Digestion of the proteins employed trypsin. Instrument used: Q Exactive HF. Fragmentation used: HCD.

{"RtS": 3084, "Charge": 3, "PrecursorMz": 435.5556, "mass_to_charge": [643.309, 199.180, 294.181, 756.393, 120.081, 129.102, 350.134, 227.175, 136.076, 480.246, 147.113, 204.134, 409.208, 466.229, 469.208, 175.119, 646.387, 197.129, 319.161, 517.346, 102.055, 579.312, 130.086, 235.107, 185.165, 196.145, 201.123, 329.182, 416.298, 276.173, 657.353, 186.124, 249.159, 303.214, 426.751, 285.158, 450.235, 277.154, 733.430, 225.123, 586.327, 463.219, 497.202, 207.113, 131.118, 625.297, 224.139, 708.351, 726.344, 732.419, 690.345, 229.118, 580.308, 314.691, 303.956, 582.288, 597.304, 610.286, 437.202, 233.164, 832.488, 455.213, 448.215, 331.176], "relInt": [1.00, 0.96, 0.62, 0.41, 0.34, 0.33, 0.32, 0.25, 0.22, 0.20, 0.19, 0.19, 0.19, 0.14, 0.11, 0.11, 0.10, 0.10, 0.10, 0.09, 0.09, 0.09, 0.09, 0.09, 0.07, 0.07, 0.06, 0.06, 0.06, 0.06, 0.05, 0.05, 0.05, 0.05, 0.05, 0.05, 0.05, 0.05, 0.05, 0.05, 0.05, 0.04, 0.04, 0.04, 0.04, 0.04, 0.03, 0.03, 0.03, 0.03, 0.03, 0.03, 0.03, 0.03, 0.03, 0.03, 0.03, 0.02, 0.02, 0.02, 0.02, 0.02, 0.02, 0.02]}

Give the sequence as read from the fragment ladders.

The precursor appears at m/z 435.5556 with charge 3+; its neutral mass is 1303.645 Da.

The y series goes from the C-terminus, and its starting value is water plus a proton (19.018):
y1 147.113: +128.095 = K
y2 204.134: +57.021 = G
y3 319.161: +115.027 = D
y4 466.229: +147.068 = F
y5 579.312: +113.083 = L/I
y6 708.351: +129.039 = E
From the last y ion to the intact peptide (MH+): 596.30 = a gap, not read here

b ions read from the N-terminal end; the starting point is a proton (1.007):
b2 186.124: +185.117 = a gap consistent with G + K
b4 450.235: +264.111 = a gap consistent with T + Y
b5 597.304: +147.069 = F
b6 726.344: +129.040 = E

Sequence with mass gaps: [gap 185.117][gap 264.111]FELFDGK. Any L could be I.

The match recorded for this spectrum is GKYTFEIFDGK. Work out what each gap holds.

The gap of 185.117 is GK, calculated 185.116.
The gap of 264.111 is YT, calculated 264.111.
Its calculated mass is 1303.645 Da, and the precursor gives 1303.645.

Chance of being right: 99%
Peaks accounted for: [(120.081, "imm. F"), (129.102, "y1-18"), (136.076, "imm. Y"), (147.113, "y1"), (204.134, "y2"), (466.229, "y4"), (319.161, "y3"), (102.055, "imm. E"), (579.312, "y5"), (130.086, "y1-17"), (186.124, "b2"), (450.235, "b4"), (708.351, "y6"), (726.344, "b6"), (690.345, "y6-18"), (597.304, "b5"), (448.215, "y4-18"), (331.176, "b3-18")]
Likely also present: ILYADFK [z=2] - b2 227.175, y2 294.181, y3 409.208, y4 480.246, y5 643.309, y6 756.393